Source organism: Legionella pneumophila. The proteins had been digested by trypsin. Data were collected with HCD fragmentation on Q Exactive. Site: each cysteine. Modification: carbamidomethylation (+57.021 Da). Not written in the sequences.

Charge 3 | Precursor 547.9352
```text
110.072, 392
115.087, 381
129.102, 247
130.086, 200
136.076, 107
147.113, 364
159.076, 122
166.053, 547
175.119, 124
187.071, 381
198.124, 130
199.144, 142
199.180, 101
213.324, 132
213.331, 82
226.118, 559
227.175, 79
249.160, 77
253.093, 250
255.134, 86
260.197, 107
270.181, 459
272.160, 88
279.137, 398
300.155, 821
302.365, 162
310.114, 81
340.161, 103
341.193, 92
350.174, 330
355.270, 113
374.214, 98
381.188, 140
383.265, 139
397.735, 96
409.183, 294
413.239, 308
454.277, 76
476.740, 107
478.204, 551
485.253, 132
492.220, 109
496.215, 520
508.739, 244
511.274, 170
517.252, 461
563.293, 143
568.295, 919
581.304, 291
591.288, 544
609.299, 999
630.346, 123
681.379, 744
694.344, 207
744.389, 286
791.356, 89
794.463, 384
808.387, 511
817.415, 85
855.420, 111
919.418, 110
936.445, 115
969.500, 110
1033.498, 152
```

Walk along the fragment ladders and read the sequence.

The precursor ion (m/z 547.9352, charge 3+) has a neutral mass of 1640.784 Da.

y ladder, starting at 19.018 for water plus a proton, read from the C-terminus:
y1 147.113: +128.095 = K
y2 260.197: +113.084 = L/I
y 694.344: +434.147 = an unresolved gap
y 808.387: +114.043 = N
y 936.445: +128.058 = Q
y 1033.498: +97.053 = P
Spacing between the final y ion and MH+: 608.29 = an unresolved gap

The b ladder begins at 1.007 (a proton) and is read from the N-terminus:
b2 253.093: +252.086 = tentatively D + H, order unknown
b3 310.114: +57.021 = G
b4 409.183: +99.069 = V
b5 496.215: +87.032 = S
b6 609.299: +113.084 = L/I

Combined: (252.086 Da)GVSLPQN(434.147 Da)LK. These steps give only the mass of each gap. I and L are not distinguished.

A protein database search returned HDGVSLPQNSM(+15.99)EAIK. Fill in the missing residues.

252.086: HD, 252.086 by calculation
434.147: SM(+15.99)EA, 434.147 by calculation
Its calculated mass is 1640.783 Da, and the precursor gives 1640.784.

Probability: 99%
Fragment matches: 609.299 = b6, 478.204 = b5-18, 591.288 = b6-18, 496.215 = b5, 808.387 = y7, 517.252 = y9^2+, 110.072 = immonium H, 147.113 = y1, 409.183 = b4, 581.304 = a6, 744.389 = y7-64, 253.093 = b2, 129.102 = y1-18, 508.739 = y9-17^2+, 694.344 = y6, 130.086 = y1-17, 1033.498 = y9, 381.188 = a4, 485.253 = y9-64^2+, 630.346 = y6-64, 936.445 = y8, 919.418 = y8-17, 969.500 = y9-64, 260.197 = y2, 340.161 = PQN internal, 791.356 = y7-17, 310.114 = b3